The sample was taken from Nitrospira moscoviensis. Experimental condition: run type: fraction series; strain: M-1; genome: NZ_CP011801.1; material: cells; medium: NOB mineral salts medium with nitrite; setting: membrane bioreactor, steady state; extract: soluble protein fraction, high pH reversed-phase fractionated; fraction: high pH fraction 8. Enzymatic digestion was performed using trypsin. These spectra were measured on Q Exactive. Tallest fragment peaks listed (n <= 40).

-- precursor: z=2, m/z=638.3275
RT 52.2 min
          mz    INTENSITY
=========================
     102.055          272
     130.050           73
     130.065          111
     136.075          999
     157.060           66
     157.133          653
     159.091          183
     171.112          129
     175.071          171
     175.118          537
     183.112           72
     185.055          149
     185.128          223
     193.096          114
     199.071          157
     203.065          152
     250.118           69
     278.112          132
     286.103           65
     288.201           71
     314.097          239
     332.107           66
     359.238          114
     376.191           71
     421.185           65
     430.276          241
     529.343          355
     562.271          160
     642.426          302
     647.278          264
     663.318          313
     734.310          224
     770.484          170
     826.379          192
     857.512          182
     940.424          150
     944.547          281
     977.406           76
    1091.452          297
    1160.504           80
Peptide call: DSESSQIVAAIR (prob. 99%)
Modifications: none
Theoretical neutral mass: 1274.6466 Da
Mass error: -4.9 ppm
Cleavages seen: 10 of 11
Source protein: Transcriptional regulatory protein LiaR (liaR, A0A0K2G7I0)
Organism: Nitrospira moscoviensis
Peak annotations: 175.118 is y1, 288.201 is y2, 359.238 is y3, 430.276 is y4, 529.343 is y5, 642.426 is y6, 770.484 is y7, 857.512 is y8, 944.547 is y9, 203.065 is b2, 332.107 is b3, 185.055 is b2-H2O, 314.097 is b3-H2O, 175.071 is a2, 102.055 is E immonium
Another precursor seems to contribute: LGYNYTWNSR (2+), giving 171.112 is b2, 376.191 is y3, 562.271 is y4, 663.318 is y5, 826.379 is y6, 940.424 is y7, 1160.504 is y9